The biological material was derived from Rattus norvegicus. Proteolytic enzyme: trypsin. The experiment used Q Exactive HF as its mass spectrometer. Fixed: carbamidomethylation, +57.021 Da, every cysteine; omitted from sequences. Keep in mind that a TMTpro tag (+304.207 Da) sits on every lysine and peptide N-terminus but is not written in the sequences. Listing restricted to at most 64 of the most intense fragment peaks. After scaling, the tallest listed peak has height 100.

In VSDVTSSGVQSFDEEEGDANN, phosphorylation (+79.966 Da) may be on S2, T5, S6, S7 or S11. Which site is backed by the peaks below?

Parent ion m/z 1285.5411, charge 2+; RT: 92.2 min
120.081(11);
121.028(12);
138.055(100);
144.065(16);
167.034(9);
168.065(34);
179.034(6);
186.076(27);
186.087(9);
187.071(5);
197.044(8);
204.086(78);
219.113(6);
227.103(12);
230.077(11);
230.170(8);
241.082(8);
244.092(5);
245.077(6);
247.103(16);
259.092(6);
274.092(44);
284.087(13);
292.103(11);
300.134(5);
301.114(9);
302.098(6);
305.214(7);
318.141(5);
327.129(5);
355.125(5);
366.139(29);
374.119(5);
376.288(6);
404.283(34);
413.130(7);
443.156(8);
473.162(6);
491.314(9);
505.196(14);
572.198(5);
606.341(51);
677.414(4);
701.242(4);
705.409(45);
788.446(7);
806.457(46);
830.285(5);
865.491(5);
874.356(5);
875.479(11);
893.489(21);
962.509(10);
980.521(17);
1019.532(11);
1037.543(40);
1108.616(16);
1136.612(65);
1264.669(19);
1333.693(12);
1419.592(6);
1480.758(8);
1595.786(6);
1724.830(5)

b8 at 1037.543, b9 at 1136.612 and b10 at 1264.669: consistent with S11, not with S7. S11 accounts for b6 at 893.489, b8 at 1037.543 and b9 at 1136.612, which S6 cannot do. The site that agrees with b5 at 806.457, b8 at 1037.543 and b9 at 1136.612 is S11 and not T5. The modification is on S11: VSDVTSSGVQS(ph)FDEEEGDANN.

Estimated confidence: 99%
Assignments: {"y2": 247.10, "y3": 318.14, "b1": 404.28, "b2": 491.31, "b3": 606.34, "b4": 705.41, "b5": 806.46, "b6": 893.49, "b7": 980.52, "b8": 1037.54, "b9": 1136.61, "b10": 1264.67, "y2-NH3": 230.08, "y3-NH3": 301.11, "y5-NH3": 473.16, "b5-H2O": 788.45, "b6-H2O": 875.48, "b7-H2O": 962.51, "b8-H2O": 1019.53, "b11-H3PO4": 1333.69, "b12-H3PO4": 1480.76, "b13-H3PO4": 1595.79, "b14-H3PO4": 1724.83, "a1": 376.29, "a4": 677.41, "a6": 865.49, "a9": 1108.62, "int. AN": 186.09, "int. EG": 187.07, "int. EE-H2O": 241.08, "int. GDA": 244.09, "int. DE": 245.08, "int. EE": 259.09, "int. EGD-H2O": 284.09, "int. EGD": 302.10, "int. DEE": 374.12, "Imm-F": 120.08, "tag ion": 305.21}